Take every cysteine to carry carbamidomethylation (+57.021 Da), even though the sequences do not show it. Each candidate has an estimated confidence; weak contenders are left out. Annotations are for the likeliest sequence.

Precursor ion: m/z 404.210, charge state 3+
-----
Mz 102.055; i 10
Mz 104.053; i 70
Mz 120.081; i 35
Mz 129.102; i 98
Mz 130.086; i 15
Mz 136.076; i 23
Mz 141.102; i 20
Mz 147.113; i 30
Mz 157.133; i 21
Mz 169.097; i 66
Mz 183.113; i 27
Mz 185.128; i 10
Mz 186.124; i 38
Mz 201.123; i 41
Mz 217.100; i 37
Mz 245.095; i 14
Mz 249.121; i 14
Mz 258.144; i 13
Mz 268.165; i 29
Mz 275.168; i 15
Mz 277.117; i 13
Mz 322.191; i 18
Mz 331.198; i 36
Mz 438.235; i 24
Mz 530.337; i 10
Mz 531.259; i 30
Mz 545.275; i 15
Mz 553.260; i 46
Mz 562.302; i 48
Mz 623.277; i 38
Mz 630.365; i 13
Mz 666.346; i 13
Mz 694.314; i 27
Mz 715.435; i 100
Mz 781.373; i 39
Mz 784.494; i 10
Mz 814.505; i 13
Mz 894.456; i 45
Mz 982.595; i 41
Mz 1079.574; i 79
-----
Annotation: 147.113 (y1); 275.168 (y2); 438.235 (y3); 553.260 (y4); 666.346 (y5); 781.373 (y6); 894.456 (y7); 1079.574 (y9); 545.275 (b5); 129.102 (y1-H2O); 130.086 (y1-NH3); 258.144 (y2-NH3); 104.053 (immonium M); 136.076 (immonium Y)
Proposed peptide: MGKIDIDYQK
Reliability: confident, 99%
Modifications: none | Formula: C53H87N13O17S | Theoretical neutral mass: 1209.6064 Da | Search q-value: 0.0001 | Protein's organism: Homo sapiens

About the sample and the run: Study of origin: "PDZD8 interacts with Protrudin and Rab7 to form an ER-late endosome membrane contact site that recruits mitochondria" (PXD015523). The sample was prepared from Homo sapiens. Experimental condition: strain: HCT116; material: cells; treatment: DSP crosslinking; extract: immunoprecipitation, on-bead tryptic digest. Enzyme: trypsin. Spectrometer: Q Exactive Plus. Peaks come from MaxQuant's processed lists, in which most multiply charged fragments are given as 1+.